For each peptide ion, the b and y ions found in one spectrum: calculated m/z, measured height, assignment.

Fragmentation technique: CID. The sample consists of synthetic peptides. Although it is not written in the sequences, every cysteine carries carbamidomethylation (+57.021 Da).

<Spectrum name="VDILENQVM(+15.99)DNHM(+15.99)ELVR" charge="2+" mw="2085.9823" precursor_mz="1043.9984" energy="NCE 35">
<mz_array>328.187 387.271 441.271 515.243 516.314 570.313 588.760 638.295 663.349 684.356 702.324 759.345 786.345 800.408 812.415 823.867 850.866 880.409 907.408 911.483 914.451 936.951 956.943 994.464 1029.478 1058.519 1173.546 1176.514 1275.582 1287.589 1403.641 1424.647 1517.683 1571.683 1646.726 1700.725 1759.810 1813.810 1912.878</mz_array>
<intensity_array>7 20 11 1 37 17 5 9 37 23 18 37 2 53 31 10 43 39 1 39 97 100 8 19 59 6 27 93 38 5 16 32 25 12 13 12 1 18 36</intensity_array>
<annotation>"b3" "y3" "b4" "y8(2+)" "y4" "b5" "y9(2+)" "y10(2+)" "y5" "b6" "y11(2+)" "y12(2+)" "b13(2+)" "y6" "b7" "y13(2+)" "b14(2+)" "y14(2+)" "b15(2+)" "b8" "y7" "y15(2+)" "b16(2+)" "y16(2+)" "y8" "b9" "b10" "y9" "y10" "b11" "y11" "b12" "y12" "b13" "y13" "b14" "y14" "b15" "b16"</annotation>
</Spectrum>

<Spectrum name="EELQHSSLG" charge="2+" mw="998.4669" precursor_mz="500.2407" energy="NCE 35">
<mz_array>189.123 259.092 276.155 362.667 363.187 371.198 372.177 435.719 462.725 500.235 500.246 628.305 637.294 724.326 741.389 811.358 870.432 924.442</mz_array>
<intensity_array>20 8 2 2 4 21 6 6 100 1 1 18 3 4 21 23 2 1</intensity_array>
<annotation>"y2" "b2" "y3" "b6(2+)" "y4" "y7(2+)" "b3" "y8(2+)" "b8(2+)" "b4" "y5" "y6" "b5" "b6" "y7" "b7" "y8" "b8"</annotation>
</Spectrum>

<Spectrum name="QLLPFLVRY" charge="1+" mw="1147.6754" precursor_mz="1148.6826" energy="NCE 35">
<mz_array>338.182 355.234 437.251 452.287 550.335 599.355 697.403 712.439 794.456 811.508 907.540 967.609 1020.624</mz_array>
<intensity_array>4 5 6 1 10 9 1 9 41 9 22 100 4</intensity_array>
<annotation>"y2" "b3" "y3" "b4" "y4" "b5" "y5" "b6" "y6" "b7" "y7" "b8" "y8"</annotation>
</Spectrum>

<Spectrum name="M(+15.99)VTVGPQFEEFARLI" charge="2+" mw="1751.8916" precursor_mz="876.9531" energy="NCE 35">
<mz_array>247.111 348.159 401.287 447.227 472.324 504.249 601.301 619.393 625.332 653.843 703.377 729.360 748.435 753.901 754.864 803.435 811.406 877.478 1005.471 1024.546 1134.514 1152.605 1249.658 1281.582 1306.679 1352.619 1405.747 1506.795 1508.720</mz_array>
<intensity_array>1 9 18 6 10 8 1 18 5 9 6 6 15 36 53 10 64 1 8 9 7 1 36 5 100 6 22 19 7</intensity_array>
<annotation>"b2" "b3" "y3" "b4" "y4" "b5" "b6" "y5" "y10(2+)" "y11(2+)" "y12(2+)" "b7" "y6" "y13(2+)" "b13(2+)" "y14(2+)" "b14(2+)" "y7" "b9" "y8" "b10" "y9" "y10" "b11" "y11" "b12" "y12" "y13" "b13"</annotation>
</Spectrum>

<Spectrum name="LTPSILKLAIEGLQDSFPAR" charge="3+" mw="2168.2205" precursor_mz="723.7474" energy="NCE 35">
<mz_array>215.139 246.156 289.158 312.192 343.209 377.247 399.224 410.701 467.243 469.308 490.277 495.754 512.308 525.850 560.275 577.309 590.371 616.817 618.882 625.392 652.336 675.424 692.336 708.878 739.453 753.487 772.925 796.967 820.395 829.467 840.483 866.571 914.017 929.525 933.479 937.608 962.543 978.052 990.500 998.062 1028.575 1050.692 1119.543 1179.735 1232.627 1236.756 1303.664 1349.840 1416.748 1477.899 1544.843 1657.927</mz_array>
<intensity_array>3 1 1 1 49 1 1 10 3 2 26 4 7 4 12 25 7 20 10 11 3 25 42 6 13 5 7 22 61 18 31 4 53 4 5 13 12 100 13 7 2 10 5 5 1 4 1 3 1 1 1 1</intensity_array>
<annotation>"b2" "y2" "y5(2+)" "b3" "y3" "b7(2+)" "b4" "y7(2+)" "y8(2+)" "b9(2+)" "y4" "y9(2+)" "b5" "b10(2+)" "y10(2+)" "y5" "b11(2+)" "y11(2+)" "b12(2+)" "b6" "y12(2+)" "b13(2+)" "y6" "y13(2+)" "b14(2+)" "b7" "y14(2+)" "b15(2+)" "y7" "y15(2+)" "b16(2+)" "b8" "b17(2+)" "y17(2+)" "y8" "b9" "b18(2+)" "y18(2+)" "y9" "b19(2+)" "y19(2+)" "b10" "y10" "b11" "y11" "b12" "y12" "b13" "y13" "b14" "y14" "y15"</annotation>
</Spectrum>

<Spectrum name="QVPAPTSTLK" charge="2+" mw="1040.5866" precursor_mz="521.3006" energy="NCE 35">
<mz_array>147.113 228.134 260.197 275.166 323.692 325.187 359.211 361.245 396.224 407.737 448.277 457.271 493.277 549.324 594.325 646.377 717.414 782.404 814.467 895.488 913.535</mz_array>
<intensity_array>1 22 1 1 1 1 1 1 1 94 4 5 11 1 1 30 3 1 100 2 3</intensity_array>
<annotation>"y1" "b2" "y2" "y5(2+)" "y6(2+)" "b3" "y7(2+)" "y3" "b4" "y8(2+)" "y4" "y9(2+)" "b5" "y5" "b6" "y6" "y7" "b8" "y8" "b9" "y9"</annotation>
</Spectrum>

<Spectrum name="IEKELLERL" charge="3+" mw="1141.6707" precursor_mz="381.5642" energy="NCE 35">
<mz_array>132.102 209.126 243.134 265.668 288.203 307.181 322.211 363.723 371.229 386.732 417.246 428.245 450.779 500.271 506.295 515.301 530.330 613.356 643.414 726.440 772.456</mz_array>
<intensity_array>3 1 13 11 5 7 2 20 3 1 49 1 79 4 48 100 18 9 2 1 4</intensity_array>
<annotation>"y1" "y3(2+)" "b2" "y4(2+)" "y2" "b5(2+)" "y5(2+)" "b6(2+)" "b3" "y6(2+)" "y3" "b7(2+)" "y7(2+)" "b4" "b8(2+)" "y8(2+)" "y4" "b5" "y5" "b6" "y6"</annotation>
</Spectrum>

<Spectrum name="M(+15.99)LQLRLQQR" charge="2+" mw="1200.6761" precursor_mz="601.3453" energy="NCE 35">
<mz_array>175.119 261.127 303.178 350.714 386.231 389.185 407.256 431.236 450.260 471.286 502.269 514.289 527.828 544.320 658.370 700.421 771.455 813.505 899.513 941.564 1027.572 1054.648</mz_array>
<intensity_array>28 39 28 4 11 59 25 42 13 45 52 65 74 100 38 14 49 30 62 37 97 12</intensity_array>
<annotation>"y1" "b2" "y2" "y5(2+)" "b6(2+)" "b3" "y6(2+)" "y3" "b7(2+)" "y7(2+)" "b4" "b8(2+)" "y8(2+)" "y4" "b5" "y5" "b6" "y6" "b7" "y7" "b8" "y8"</annotation>
</Spectrum>

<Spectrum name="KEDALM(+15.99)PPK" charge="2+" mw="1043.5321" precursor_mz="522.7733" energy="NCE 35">
<mz_array>147.113 244.166 258.145 279.150 301.173 341.218 373.172 394.205 401.194 444.209 449.721 458.726 488.254 557.293 601.338 672.375 704.328 787.402 801.381 898.434 916.444</mz_array>
<intensity_array>1 8 7 1 1 68 17 1 2 4 1 2 19 10 12 31 38 64 3 7 100</intensity_array>
<annotation>"y1" "y2" "b2" "b5(2+)" "y5(2+)" "y3" "b3" "y7(2+)" "b7(2+)" "b4" "b8(2+)" "y8(2+)" "y4" "b5" "y5" "y6" "b6" "y7" "b7" "b8" "y8"</annotation>
</Spectrum>

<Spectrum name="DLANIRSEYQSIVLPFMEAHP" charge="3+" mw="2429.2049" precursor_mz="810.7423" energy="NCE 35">
<mz_array>229.118 253.130 300.155 324.167 342.195 366.163 414.689 450.233 453.209 471.231 520.765 527.282 577.307 584.250 595.794 620.823 639.310 683.383 695.852 731.318 745.386 766.384 770.416 801.928 828.371 850.454 874.422 899.458 941.455 952.472 989.509 1040.523 1054.030 1062.521 1066.036 1089.549 1101.554 1153.607 1158.078 1158.096 1190.580 1240.639 1277.612 1368.698 1390.696 1489.765 1531.761 1602.849 1903.937</mz_array>
<intensity_array>1 1 1 1 2 1 9 2 3 5 2 3 3 6 9 3 19 5 45 19 100 27 5 53 75 2 3 5 31 5 6 69 3 5 6 6 4 2 10 10 3 2 2 1 3 3 1 2 1</intensity_array>
<annotation>"b2" "y2" "b3" "y3" "b6(2+)" "y6(2+)" "y7(2+)" "b8(2+)" "y4" "y8(2+)" "y9(2+)" "b5" "y10(2+)" "y5" "b10(2+)" "y11(2+)" "b11(2+)" "b6" "b12(2+)" "y6" "b13(2+)" "y13(2+)" "b7" "b14(2+)" "y7" "b15(2+)" "y15(2+)" "b8" "y8" "y16(2+)" "b17(2+)" "y9" "b18(2+)" "b9" "y18(2+)" "b19(2+)" "y19(2+)" "y10" "b20(2+)" "y20(2+)" "b10" "y11" "b11" "y12" "b12" "b13" "y13" "b14" "y16"</annotation>
</Spectrum>

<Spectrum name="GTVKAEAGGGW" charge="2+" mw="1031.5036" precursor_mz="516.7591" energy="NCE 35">
<mz_array>159.076 205.097 229.142 258.145 262.119 319.140 329.182 376.162 386.203 386.240 388.190 437.725 447.199 457.277 488.248 576.241 586.320 647.278 657.357 714.378 771.400 775.373 828.421 874.442 975.489</mz_array>
<intensity_array>10 58 1 4 38 16 2 71 14 14 2 35 71 19 25 15 70 33 95 27 46 31 100 16 1</intensity_array>
<annotation>"b2" "y1" "b5(2+)" "b3" "y2" "y3" "b7(2+)" "y4" "b9(2+)" "b4" "y8(2+)" "y9(2+)" "y5" "b5" "y10(2+)" "y6" "b6" "y7" "b7" "b8" "b9" "y8" "b10" "y9" "y10"</annotation>
</Spectrum>